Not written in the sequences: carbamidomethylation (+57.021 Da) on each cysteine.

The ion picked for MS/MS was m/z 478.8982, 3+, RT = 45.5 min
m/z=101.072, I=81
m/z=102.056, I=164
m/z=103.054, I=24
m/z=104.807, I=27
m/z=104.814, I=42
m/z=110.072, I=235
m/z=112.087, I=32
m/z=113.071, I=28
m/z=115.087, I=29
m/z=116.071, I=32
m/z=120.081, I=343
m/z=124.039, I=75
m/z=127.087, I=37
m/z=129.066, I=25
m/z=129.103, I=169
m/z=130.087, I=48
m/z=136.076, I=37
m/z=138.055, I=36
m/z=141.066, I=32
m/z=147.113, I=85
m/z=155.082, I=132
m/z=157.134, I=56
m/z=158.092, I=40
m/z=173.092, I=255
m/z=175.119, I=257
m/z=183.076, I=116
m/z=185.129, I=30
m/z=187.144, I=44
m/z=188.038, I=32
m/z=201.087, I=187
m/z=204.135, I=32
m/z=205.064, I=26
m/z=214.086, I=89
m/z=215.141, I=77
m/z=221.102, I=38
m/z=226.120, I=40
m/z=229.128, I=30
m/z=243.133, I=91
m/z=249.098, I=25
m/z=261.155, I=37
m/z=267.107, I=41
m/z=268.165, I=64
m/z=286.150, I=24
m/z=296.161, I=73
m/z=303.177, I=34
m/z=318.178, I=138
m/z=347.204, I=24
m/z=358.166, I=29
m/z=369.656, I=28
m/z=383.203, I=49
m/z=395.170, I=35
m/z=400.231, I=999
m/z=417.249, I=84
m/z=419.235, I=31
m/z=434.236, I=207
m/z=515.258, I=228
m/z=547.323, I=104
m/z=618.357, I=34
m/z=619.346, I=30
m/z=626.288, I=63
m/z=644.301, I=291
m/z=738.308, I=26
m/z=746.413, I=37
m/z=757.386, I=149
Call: FM(ox)EHQQAISTAR
P(correct): 0.99
Alternative assignments: none found
Modified residues: oxidation on M2 | Calculated monoisotopic mass: 1433.6721 Da | Share of listed intensity explained: 32% | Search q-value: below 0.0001 | Organism: Bordetella bronchiseptica | Observed mass: 1433.673 Da
Fragment assignments: immonium F = 120.081, y(11)^2 = 644.301, y(1) = 175.119, immonium H = 110.072, y(4) = 434.236, immonium E = 102.056, y(5) = 547.323, immonium Q = 101.072, y(1)-17 = 158.092, y(7) = 746.413, int EHQ = 395.170, y(6) = 618.357, immonium R-17 = 112.087, y(2)-17 = 229.128, y(3) = 347.204

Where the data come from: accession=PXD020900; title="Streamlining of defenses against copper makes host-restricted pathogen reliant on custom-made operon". Sampled organism(s): Bordetella bronchiseptica. The sample: material: cells; medium: Stainer-Scholte medium. Digested with trypsin. Data were collected on Q Exactive.